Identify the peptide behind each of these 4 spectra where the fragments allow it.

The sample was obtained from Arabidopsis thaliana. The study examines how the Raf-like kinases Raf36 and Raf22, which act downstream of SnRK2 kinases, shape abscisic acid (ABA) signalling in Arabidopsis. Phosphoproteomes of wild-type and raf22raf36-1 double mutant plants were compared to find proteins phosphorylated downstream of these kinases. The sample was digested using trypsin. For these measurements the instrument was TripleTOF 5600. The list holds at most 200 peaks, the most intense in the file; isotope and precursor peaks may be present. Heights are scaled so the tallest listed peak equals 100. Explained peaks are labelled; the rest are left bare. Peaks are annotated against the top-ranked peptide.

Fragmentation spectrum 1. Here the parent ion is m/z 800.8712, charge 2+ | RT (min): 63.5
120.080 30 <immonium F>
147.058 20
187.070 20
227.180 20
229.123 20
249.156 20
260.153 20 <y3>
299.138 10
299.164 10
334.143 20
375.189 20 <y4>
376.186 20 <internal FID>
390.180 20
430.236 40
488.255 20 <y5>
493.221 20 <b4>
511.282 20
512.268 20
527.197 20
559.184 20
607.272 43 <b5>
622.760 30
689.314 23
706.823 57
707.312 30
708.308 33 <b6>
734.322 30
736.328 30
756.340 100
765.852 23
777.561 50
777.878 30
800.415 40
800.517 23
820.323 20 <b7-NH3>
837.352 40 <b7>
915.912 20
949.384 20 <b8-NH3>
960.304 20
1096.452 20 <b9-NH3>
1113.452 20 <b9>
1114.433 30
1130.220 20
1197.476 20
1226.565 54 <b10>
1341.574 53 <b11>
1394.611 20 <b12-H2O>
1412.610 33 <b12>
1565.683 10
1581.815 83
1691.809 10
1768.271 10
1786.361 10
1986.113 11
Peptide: DTYLNTEEFIDAVA
Probability: 99%
PTMs: none
Theoretical neutral mass: 1599.7304 Da
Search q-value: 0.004

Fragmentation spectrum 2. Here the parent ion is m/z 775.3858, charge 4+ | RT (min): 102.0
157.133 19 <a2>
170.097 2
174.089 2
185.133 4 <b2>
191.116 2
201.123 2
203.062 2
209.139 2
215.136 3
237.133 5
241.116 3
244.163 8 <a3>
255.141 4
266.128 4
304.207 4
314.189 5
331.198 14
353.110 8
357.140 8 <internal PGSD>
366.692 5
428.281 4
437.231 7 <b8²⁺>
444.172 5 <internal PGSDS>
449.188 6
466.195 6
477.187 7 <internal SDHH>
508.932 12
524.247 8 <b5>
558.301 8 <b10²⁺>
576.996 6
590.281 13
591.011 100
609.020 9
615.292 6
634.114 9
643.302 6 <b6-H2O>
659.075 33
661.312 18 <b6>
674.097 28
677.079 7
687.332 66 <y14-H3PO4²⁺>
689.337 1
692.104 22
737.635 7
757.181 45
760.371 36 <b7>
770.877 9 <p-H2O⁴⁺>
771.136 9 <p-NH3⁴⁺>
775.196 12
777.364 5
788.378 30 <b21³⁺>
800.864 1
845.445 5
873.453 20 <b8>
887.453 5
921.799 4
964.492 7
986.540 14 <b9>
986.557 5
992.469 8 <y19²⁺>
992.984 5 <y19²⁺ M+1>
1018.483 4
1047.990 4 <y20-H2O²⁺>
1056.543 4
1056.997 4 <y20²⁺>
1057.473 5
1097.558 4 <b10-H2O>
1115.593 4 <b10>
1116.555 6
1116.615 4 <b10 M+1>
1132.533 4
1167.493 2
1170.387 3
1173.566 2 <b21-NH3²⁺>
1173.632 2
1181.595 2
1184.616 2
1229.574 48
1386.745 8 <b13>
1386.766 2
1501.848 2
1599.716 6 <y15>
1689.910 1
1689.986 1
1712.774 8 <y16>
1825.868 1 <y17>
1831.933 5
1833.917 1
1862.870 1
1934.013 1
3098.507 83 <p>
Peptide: ALSDHHVILEGTLLKPNM[Oxidation]VT[Phospho]PGSDSGSKV
Probability: 65%
Next best: ALSDHHVILEGTLLKPNM[Oxidation]VTPGSDSGS[Phospho]KV (confidence 10%); ALSDHHVILEGTLLKPNM[Oxidation]VTPGSDS[Phospho]GSKV (confidence 5%); ALSDHHVILEGTLLKPNM[Oxidation]VTPGS[Phospho]DSGSKV (confidence 5%)
The fragments leave the site open.

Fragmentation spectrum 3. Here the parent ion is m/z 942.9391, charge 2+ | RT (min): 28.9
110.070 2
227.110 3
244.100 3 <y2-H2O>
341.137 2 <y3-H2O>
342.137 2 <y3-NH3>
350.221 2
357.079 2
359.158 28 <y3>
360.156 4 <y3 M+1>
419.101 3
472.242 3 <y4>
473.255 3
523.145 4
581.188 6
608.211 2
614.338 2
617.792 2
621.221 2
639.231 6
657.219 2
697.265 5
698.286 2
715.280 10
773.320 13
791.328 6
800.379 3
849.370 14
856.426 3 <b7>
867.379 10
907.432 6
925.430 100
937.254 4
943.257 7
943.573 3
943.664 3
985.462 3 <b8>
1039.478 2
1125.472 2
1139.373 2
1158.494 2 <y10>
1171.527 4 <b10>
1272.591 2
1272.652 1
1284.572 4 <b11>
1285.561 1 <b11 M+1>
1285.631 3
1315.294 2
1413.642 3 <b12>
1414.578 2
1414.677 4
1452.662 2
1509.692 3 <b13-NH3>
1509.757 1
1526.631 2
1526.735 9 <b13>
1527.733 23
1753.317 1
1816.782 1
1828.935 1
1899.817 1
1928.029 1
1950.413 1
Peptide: DLQQEIQ[Deamidated]EGEIEIPEN
Probability: 50%
Next best: DLQQ[Deamidated]EIQEGEIEIPEN (confidence 20%); DLQ[Deamidated]QEIQEGEIEIPEN (confidence 15%)
The fragments leave the site open.
Species: Arabidopsis thaliana

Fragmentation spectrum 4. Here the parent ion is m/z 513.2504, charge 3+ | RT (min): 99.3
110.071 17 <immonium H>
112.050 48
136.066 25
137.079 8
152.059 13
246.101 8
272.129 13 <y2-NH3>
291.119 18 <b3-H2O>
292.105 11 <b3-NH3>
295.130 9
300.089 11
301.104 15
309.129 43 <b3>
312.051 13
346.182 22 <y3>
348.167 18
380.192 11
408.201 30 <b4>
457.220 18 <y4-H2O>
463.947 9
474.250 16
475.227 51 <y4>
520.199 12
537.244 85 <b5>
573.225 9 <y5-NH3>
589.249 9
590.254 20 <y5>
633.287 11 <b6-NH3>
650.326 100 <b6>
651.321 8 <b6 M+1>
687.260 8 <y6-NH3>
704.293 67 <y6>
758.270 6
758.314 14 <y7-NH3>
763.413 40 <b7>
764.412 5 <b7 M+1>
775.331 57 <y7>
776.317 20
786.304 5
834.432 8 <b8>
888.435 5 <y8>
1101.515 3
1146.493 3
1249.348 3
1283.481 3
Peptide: NGHVEIIANDQ[Deamidated]GNR
Probability: 95%
PTMs: deamidation on Q11
Theoretical neutral mass: 1536.7281 Da
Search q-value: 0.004